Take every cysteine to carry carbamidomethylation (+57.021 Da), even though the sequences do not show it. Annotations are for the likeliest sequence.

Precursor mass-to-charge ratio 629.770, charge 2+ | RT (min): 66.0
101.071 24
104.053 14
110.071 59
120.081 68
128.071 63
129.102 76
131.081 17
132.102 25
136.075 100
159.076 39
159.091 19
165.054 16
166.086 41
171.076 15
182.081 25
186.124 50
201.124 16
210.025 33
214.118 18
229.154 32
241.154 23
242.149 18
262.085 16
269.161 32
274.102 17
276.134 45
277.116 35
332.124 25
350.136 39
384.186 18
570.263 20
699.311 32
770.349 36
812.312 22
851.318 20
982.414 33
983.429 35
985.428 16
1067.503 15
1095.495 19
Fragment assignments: {"110.071": "Imm-H", "131.081": "a2", "132.102": "y1", "159.076": "b2", "159.091": "Imm-W", "269.161": "y2", "274.102": "b3", "384.186": "y3", "570.263": "y4", "699.311": "y5", "770.349": "y6", "985.428": "y8"}
Sequence: TGDNTAEWDHL (prob. 99%)
Mods: none
Molecular formula: C53H75N15O21
Calculated mass: 1257.5262 Da
Bond coverage: 8 of 10

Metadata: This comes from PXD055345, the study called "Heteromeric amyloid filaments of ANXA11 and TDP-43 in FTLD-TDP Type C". The biological source of the sample is Homo sapiens. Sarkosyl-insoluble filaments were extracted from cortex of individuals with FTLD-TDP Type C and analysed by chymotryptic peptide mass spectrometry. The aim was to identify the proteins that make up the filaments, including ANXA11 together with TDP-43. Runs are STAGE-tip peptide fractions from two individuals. Recorded for this sample: material: prefrontal cortex, sarkosyl-insoluble filament extract; clinical group: FTLD-TDP type C; extract: sarkosyl-insoluble, chymotrypsin digest; fraction: 1. Digested with chymotrypsin. The instrument in this experiment was Q Exactive Plus; ions were fragmented by HCD.